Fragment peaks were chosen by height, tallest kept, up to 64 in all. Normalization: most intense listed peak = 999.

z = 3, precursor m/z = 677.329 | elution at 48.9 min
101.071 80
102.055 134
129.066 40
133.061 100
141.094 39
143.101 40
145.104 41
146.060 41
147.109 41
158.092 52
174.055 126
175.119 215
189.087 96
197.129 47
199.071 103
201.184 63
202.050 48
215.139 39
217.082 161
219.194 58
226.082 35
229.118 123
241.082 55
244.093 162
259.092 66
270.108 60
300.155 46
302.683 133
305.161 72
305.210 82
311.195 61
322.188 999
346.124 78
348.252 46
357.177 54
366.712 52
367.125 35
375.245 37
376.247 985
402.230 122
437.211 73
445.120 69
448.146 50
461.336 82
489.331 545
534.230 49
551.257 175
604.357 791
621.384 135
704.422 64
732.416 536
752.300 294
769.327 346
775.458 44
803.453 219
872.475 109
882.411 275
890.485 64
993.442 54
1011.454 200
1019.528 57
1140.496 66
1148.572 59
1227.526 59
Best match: (+304.21)-ALDQASEEIW(+31.99)NDFR (0.90)
PTMs: an iTRAQ 8-plex tag on the N-terminus and dioxidation on W10
Molecular formula: C81[13C]7H132N23[15N]O31
Calculated monoisotopic mass: 2028.9696 Da
Precursor neutral mass: 2028.965 Da
Order taken from the database: none
Assigned peaks: 175.119 -> y1 | 322.188 -> y2 | 437.211 -> y3 | 551.257 -> y4 | 769.327 -> y5 | 882.411 -> y6 | 1011.454 -> y7 | 1140.496 -> y8 | 1227.526 -> y9 | 376.247 -> b1 | 489.331 -> b2 | 604.357 -> b3 | 732.416 -> b4 | 803.453 -> b5 | 890.485 -> b6 | 1019.528 -> b7 | 1148.572 -> b8 | 158.092 -> y1-NH3 | 305.161 -> y2-NH3 | 534.230 -> y4-NH3 | 752.300 -> y5-NH3 | 993.442 -> y7-H2O | 872.475 -> b6-H2O | 348.252 -> a1 | 461.336 -> a2 | 704.422 -> a4 | 775.458 -> a5 | 189.087 -> internal SE-CO | 199.071 -> internal SE-H2O | 217.082 -> internal SE | 229.118 -> internal LD | 241.082 -> internal EE-H2O | 244.093 -> internal DQ | 259.092 -> internal EE | 346.124 -> internal SEE | 357.177 -> internal LDQ | 448.146 -> internal W(+31.99)ND | 101.071 -> Q immonium | 102.055 -> E immonium | 305.210 -> whole tag

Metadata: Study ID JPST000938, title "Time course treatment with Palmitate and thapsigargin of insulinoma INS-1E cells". This one is from Rattus rattus. Conditions of this sample: material: INS-1E insulinoma cells; strain: INS-1E. Protease: trypsin. Instrument = LTQ Orbitrap Velos; fragmentation = HCD.